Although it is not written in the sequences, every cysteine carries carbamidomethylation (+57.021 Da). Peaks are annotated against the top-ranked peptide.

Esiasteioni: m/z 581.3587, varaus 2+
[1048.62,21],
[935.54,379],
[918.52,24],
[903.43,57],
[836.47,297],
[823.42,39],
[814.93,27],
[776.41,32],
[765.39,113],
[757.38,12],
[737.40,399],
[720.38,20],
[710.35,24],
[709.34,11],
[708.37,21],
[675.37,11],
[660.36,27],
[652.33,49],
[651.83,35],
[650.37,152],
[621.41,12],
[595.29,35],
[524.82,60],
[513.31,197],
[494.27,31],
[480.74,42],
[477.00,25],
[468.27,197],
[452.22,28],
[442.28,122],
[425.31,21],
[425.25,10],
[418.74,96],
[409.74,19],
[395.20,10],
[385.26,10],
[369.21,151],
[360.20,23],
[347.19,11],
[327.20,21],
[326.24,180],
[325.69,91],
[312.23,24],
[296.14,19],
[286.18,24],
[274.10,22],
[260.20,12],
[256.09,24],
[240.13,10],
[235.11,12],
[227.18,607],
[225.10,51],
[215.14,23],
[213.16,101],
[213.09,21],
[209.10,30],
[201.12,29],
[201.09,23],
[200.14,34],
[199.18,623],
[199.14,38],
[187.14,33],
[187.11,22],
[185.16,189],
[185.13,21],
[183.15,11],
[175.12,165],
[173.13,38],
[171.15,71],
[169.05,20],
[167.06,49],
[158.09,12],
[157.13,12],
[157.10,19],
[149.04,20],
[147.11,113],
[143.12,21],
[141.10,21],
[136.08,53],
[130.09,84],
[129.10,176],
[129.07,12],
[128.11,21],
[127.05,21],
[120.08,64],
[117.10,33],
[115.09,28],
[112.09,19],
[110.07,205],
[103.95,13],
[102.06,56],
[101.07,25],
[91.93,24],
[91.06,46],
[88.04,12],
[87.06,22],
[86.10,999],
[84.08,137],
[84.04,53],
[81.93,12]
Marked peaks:
y1 +R	175.12
y3 +PI	385.26
y4 +G	442.28
y5 +A	513.31
y6 +H	650.37
y6²⁺	325.69
y7 +S	737.40
y7²⁺	369.21
y8 +V	836.47
y8²⁺	418.74
y9 +V	935.54
y9²⁺	468.27
y10 +L	1048.62
y10²⁺	524.82
b2 +IL	227.18
b3 +V	326.24
b4 +V	425.31
y1-NH3	158.09
y4-NH3	425.25
y7-NH3	720.38
y7-H2O²⁺	360.20
y8-H2O²⁺	409.74
y9-NH3	918.52
a2	199.18
int AG-CO	101.07
int AG	129.07
int VV-CO	171.15
int LV-CO	185.16
int VS	187.11
int VV	199.14
int HA	209.10
int LV	213.16
int SH	225.10
int VVS	286.18
int SHA	296.14
int LVV	312.23
int VSHA	395.20
imm L/I	86.10
imm H	110.07
imm R-NH3	112.09
Proposed peptides:
- ILVVSHAGPIR (confident, 99%)
Modified residues: none
Elemental formula: C53H92N16O13
Precursor error: -0.1 ppm
Matched intensity: 73%
Cleavages seen: 9 of 10
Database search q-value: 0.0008
Protein: Alpha-ribazole phosphatase (TEPIRE1_1103, F4LRT6)
Residues: 151-161
Organism: Tepidanaerobacter acetatoxydans
Measured neutral mass: 1160.703 Da
Order not shown by the fragments: P9-I10

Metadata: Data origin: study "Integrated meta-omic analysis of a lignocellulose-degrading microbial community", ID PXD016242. Experimental condition: organism: SEM1b microbial consortium (Ruminiclostridium thermocellum, Coprothermobacter proteolyticus, Methanothermobacter thermautotrophicus and others); material: cells from culture; medium: spruce cellulose medium; time: 13 h. Peptides were produced with trypsin as the protease. The spectra come from Q Exactive, and fragmentation was by HCD.